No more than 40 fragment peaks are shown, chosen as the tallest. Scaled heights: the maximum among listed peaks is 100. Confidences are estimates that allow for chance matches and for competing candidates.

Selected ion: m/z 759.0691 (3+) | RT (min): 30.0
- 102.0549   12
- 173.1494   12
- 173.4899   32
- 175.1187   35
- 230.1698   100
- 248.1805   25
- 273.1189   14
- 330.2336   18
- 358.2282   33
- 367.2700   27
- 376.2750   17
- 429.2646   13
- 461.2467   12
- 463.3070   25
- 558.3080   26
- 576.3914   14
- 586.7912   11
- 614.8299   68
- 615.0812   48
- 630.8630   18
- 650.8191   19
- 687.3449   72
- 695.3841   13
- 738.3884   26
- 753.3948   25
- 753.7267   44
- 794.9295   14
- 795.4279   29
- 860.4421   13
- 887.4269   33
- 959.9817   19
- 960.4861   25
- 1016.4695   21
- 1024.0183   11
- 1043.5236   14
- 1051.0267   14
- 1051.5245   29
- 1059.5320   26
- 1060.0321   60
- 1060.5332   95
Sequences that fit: {"[+229.1629]-ATEGEGSEQK[+229.1629]IPEATNR": "90%"}
Chemical formula: C89[13C]8H161N25[15N]2O35
Calculated monoisotopic mass: 2274.1857 Da
Mass error: -0.1 ppm
Explained intensity: 29%
Protein match: Antithrombin-III (Q7M364)
Location: 31-47
Precursor neutral mass: 2274.185 Da
Annotation: immonium E (102.0549), y1 (175.1187), intact tag (230.1698), y4 (461.2467), y6 (687.3449), b10^2 (738.3884), precursor-NH3^3 (753.3948), precursor-NH3^3 M+1 (753.7267), b11^2 (794.9295)

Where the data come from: Species: Sus scrofa domesticus. Sample details: strain: Large White; material: myocardial tissue. Cleavage enzyme: trypsin. Data were collected with HCD fragmentation on Orbitrap Fusion.